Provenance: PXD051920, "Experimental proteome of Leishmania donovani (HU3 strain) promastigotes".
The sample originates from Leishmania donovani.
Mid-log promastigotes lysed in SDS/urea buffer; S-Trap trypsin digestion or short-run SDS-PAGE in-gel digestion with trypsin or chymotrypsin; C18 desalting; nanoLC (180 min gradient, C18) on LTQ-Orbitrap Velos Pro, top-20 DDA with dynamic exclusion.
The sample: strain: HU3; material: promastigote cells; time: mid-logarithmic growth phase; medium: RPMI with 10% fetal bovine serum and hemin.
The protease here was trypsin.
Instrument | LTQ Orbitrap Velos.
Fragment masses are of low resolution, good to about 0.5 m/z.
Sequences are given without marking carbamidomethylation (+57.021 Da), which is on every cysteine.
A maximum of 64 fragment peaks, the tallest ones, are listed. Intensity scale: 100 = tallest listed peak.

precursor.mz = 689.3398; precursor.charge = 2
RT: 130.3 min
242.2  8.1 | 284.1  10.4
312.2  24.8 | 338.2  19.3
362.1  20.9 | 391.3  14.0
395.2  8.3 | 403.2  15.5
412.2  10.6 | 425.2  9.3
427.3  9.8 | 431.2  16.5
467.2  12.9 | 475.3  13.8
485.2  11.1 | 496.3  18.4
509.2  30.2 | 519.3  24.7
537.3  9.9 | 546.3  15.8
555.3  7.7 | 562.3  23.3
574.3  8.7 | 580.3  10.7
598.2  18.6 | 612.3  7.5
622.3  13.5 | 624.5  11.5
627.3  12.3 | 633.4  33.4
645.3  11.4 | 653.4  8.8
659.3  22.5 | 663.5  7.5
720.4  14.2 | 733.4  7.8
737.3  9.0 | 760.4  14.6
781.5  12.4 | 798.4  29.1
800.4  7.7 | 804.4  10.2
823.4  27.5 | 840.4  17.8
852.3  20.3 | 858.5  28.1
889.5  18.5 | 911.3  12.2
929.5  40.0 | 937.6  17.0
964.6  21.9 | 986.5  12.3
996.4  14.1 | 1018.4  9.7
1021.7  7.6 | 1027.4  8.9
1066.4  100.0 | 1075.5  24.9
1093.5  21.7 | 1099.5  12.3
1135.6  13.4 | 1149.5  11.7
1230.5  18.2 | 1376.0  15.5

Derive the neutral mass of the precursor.
1376.665 Da, the result of (m/z minus 1.00728) times 2.

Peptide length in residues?
Its length is 11 residues.

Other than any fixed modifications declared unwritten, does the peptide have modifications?
No, there is none to report.

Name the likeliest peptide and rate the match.
TPLPEMELEYR
P(correct): 0.90

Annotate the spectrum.
284.1 (a3), 312.2 (b3), 338.2 (y2), 391.3 (b4-18), 467.2 (y3), 485.2 (y7^2+), 580.3 (y4), 798.4 (b7), 823.4 (y6-17), 840.4 (y6), 911.3 (b8), 1066.4 (y8)

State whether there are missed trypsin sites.
No missed cleavages.